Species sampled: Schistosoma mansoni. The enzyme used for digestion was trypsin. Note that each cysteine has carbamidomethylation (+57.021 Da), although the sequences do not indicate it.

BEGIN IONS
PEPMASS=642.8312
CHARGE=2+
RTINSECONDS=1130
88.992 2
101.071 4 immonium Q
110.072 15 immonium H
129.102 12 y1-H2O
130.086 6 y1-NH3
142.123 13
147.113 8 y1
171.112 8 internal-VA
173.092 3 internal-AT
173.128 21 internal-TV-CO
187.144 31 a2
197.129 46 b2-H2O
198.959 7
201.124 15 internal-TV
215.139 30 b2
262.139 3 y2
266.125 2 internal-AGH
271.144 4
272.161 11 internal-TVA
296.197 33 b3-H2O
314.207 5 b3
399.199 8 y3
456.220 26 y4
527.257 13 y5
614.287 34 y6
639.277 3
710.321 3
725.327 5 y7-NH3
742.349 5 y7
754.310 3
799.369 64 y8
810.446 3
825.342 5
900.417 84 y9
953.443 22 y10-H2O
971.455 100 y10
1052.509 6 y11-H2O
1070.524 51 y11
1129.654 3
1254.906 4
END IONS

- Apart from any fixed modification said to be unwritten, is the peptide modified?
  No modification to report.

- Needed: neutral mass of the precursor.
  Taking the proton mass 1.00728 off the m/z and then multiplying by 2 gives 1283.648 Da.

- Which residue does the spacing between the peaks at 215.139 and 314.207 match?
  Taking the difference yields 99.068, in agreement with valine (V), residue mass 99.068.

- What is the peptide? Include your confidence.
  * ITVATGQSAGHDK (0.99)

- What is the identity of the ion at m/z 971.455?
  That's y10 at m/z 971.455, in other words the last 10 residues (ATGQSAGHDK), charge 1+.